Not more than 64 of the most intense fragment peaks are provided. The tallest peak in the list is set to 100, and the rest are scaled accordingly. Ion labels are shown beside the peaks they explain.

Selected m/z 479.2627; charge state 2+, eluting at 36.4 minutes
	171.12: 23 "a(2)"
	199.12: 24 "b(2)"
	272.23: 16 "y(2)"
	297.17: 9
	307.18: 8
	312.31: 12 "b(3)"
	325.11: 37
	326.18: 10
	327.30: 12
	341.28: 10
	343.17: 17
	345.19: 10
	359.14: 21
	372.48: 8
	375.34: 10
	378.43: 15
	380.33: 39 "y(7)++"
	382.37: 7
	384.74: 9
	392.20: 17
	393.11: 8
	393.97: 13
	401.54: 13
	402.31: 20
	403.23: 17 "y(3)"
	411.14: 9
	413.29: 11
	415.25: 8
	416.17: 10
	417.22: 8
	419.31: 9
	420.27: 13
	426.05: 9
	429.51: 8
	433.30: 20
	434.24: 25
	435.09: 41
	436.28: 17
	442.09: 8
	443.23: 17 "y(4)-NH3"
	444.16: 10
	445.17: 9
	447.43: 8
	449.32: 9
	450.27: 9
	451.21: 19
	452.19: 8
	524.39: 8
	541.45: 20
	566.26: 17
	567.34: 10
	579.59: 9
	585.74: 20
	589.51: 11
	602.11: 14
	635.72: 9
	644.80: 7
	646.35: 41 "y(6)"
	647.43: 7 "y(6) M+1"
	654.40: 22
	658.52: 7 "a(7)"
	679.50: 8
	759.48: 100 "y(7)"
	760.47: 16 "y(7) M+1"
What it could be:
1. VVLGEGMPR (firm)
Mods: none
Chemical formula: C41H72N12O12S
Calculated monoisotopic mass: 956.5113 Da
Bond coverage: 4 of 8
Protein match: Heat shock protein DNAJ (TCDM_06863, V5AVT4)
Residues: 267-275
Organism: Trypanosoma cruzi
Neutral mass: 956.511 Da

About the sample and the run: The biological material was derived from Trypanosoma cruzi Dm28c. The study looks for protein interactors of the mRNA export factors TcSub2 and TceIF4AIII in Trypanosoma cruzi, to find new parts of the trypanosome mRNA maturation and export machinery. Each bait purification is paired with a wild-type control purification. The protein sample was treated with trypsin for digestion. MS instrument: LTQ Orbitrap XL ETD. Fragments were measured at unit resolution, so match them within 0.5 m/z.